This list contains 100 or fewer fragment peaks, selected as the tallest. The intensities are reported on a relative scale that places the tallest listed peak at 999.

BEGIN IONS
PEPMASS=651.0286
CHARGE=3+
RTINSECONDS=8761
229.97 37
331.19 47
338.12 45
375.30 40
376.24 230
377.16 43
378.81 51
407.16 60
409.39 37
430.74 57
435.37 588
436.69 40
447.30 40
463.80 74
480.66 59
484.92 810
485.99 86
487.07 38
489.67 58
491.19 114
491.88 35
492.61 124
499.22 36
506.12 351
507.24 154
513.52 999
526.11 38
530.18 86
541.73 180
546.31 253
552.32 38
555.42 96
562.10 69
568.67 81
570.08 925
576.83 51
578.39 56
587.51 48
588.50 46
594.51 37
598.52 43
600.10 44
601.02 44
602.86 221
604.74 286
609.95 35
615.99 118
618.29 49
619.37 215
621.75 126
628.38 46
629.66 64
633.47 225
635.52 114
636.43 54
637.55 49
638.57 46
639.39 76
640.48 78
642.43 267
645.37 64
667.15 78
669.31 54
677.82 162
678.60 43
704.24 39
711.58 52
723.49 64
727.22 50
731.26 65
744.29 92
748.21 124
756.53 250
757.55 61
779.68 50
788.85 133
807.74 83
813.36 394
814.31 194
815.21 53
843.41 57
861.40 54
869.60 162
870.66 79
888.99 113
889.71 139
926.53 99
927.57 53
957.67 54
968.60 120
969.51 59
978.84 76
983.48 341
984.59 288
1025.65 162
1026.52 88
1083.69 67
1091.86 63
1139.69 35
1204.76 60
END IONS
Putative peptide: (tmt)-EVVAQLVGLC(cam)FPAYR
ID confidence: 99%
Intensity explained: 52%
Bonds covered: 9 of 14
Source protein: Receptor expression-enhancing protein 5/6 (PAPYR_5862, A0ABQ8UJ66)
Organism: Paratrimastix pyriformis
Cleavage: one end was not made by the enzyme
Residues the ladder does not order: E1-A4, C10-F11, P12-A13
Peak assignments: {"y2": 338.12, "y4": 506.12, "y6": 813.36, "y7": 926.53, "y7^2": 463.80, "y8": 983.48, "y8^2": 492.61, "y9^2": 541.73, "y10^2": 598.52, "b4": 628.38, "b5": 756.53, "b6": 869.60, "b6^2": 435.37, "b7": 968.60, "b7^2": 484.92, "b8": 1025.65, "b8^2": 513.52, "b9^2": 570.08, "b13^2": 807.74, "b14^2": 888.99, "a1": 331.19, "y4 isotope": 507.24, "b5 isotope": 757.55, "y6 isotope": 814.31, "b6 isotope": 870.66, "y7 isotope": 927.57, "b7 isotope": 969.51, "b8 isotope": 1026.52}

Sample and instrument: The sample analysed here came from Paratrimastix pyriformis. The sample: material: cells; tmt channels: differential centrifugation subcellular fractions (LOPIT). The proteins were cleaved with trypsin. Setup: Orbitrap Fusion, CID. Fragment m/z values are accurate only to about 0.5.